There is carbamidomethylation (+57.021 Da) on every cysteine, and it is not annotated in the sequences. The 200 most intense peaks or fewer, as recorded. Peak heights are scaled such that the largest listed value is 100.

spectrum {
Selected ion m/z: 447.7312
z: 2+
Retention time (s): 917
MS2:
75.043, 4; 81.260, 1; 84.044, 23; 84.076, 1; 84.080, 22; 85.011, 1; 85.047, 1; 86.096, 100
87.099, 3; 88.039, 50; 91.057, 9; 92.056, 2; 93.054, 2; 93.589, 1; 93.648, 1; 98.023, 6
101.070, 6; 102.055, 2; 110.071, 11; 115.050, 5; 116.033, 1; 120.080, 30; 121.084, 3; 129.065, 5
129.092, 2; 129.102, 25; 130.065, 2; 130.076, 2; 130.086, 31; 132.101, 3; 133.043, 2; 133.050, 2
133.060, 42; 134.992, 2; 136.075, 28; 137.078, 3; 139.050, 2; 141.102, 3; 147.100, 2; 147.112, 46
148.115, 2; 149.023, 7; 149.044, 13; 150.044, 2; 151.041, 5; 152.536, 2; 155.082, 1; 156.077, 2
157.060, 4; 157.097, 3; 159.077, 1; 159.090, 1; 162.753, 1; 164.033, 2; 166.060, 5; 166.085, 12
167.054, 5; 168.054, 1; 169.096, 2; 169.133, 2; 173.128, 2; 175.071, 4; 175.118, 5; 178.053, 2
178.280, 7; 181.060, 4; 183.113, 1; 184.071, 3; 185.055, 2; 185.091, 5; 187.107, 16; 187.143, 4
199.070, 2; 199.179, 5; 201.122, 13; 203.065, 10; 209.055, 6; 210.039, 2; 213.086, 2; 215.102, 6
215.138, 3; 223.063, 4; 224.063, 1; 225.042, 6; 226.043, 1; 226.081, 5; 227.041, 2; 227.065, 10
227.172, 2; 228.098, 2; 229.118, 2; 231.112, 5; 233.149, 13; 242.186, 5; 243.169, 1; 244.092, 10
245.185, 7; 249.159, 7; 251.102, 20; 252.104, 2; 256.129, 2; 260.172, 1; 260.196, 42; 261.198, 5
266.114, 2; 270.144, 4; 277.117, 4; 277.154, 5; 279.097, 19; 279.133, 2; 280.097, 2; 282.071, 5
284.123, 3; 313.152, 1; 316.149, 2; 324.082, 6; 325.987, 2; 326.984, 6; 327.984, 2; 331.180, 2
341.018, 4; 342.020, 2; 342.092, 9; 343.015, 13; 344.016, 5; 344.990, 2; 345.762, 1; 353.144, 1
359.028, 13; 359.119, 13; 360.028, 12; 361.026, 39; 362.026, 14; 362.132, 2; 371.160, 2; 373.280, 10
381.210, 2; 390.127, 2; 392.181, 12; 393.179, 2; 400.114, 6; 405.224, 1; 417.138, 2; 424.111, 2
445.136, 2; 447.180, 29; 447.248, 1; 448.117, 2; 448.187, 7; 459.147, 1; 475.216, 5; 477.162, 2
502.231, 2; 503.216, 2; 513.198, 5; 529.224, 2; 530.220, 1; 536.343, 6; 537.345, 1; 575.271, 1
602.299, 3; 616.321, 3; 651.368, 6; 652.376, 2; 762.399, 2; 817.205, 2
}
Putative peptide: DQDYILK - 95%
Modified residues: none; Chemical formula: C40H63N9O14; Calculated mass: 893.4494 Da; Error: -1.8 ppm; Intensity explained: 42%; Bonds covered: 5 of 6; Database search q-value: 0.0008; Source protein: Proliferation-associated protein 2G4 (PA2G4, Q9UQ80); Residues: 95-101; Taxon: Homo sapiens; Peptide ends: one end was not made by the enzyme; Order not fixed by the main ion series: D1-Q2
Explained peaks:
Q-NH3 immonium: 84.044
K-NH3 immonium: 84.080
L/I immonium: 86.096
L/I immonium 13C: 87.099
a1: 88.039
Q immonium: 101.070
y1-H2O: 129.102
y1-NH3: 130.086
Y immonium: 136.075
Y immonium 13C: 137.078
y1: 147.112
y1 13C: 148.115
b2-H2O: 226.081
b2-NH3: 227.065
y2-H2O: 242.186
y2-NH3: 243.169
b2: 244.092
y2: 260.196
y2 13C: 261.198
b3-NH3: 342.092
b3: 359.119
y3: 373.280
y6-H2O^2+: 381.210
int DYI: 392.181
y4: 536.343
y4 13C: 537.345
y5: 651.368
y5 13C: 652.376
y6-NH3: 762.399

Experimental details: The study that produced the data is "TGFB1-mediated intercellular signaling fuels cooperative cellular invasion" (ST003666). Sample source (organism): Homo sapiens. Sample details: material: conditioned medium; strain: follower subpopulation. Proteolytic enzyme: trypsin. These are HCD spectra acquired on Thermo Orbitrap Fusion Lumos Tribrid.